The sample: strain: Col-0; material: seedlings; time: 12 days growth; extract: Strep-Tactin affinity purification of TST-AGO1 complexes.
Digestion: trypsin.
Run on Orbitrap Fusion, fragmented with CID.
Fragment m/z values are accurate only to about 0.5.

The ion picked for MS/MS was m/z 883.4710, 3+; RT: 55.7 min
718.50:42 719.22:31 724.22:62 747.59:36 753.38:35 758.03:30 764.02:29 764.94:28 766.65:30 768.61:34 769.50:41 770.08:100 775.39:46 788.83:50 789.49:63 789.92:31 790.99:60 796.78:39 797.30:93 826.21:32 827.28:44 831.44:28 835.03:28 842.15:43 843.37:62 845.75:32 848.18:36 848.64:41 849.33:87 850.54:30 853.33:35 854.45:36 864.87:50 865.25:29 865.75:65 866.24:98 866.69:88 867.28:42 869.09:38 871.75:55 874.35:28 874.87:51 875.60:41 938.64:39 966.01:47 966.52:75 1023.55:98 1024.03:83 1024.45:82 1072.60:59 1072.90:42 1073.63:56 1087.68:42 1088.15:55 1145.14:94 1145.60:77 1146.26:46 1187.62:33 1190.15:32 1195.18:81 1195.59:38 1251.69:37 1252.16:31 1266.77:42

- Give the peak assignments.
  874.35 → y8
1072.60 → y10 +PT
724.22 → y13 2+ +RFA
831.44 → y15 2+ +VD
966.01 → y18 2+ +GNV
1023.55 → y19 2+ +D
1145.14 → y21 2+ +DK
764.02 → y21 3+
718.50 → b6
775.39 → b7 +G
753.38 → b13 2+
788.83 → b14 2+ +A
938.64 → b17 2+ +PTT
835.03 → b23 3+
1087.68 → b10 or y20 2+

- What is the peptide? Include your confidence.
  FLVDKDGNVVDRFAPTTSPLSIEK 99%

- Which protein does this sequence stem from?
  Probable phospholipid hydroperoxide glutathione peroxidase 6, mitochondrial (GPX6, O48646), residues 199 to 222 (shared; other genes: 3).

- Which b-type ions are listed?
  b6, b7, b13, b14, b17 and b23.

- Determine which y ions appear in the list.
  y8, y10, y13, y15, y18, y19 and y21.

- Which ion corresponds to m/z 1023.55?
  m/z 1023.55 = y19 2+; the last 19 residues (DGNVVDRFAPTTSPLSIEK), charge 2+.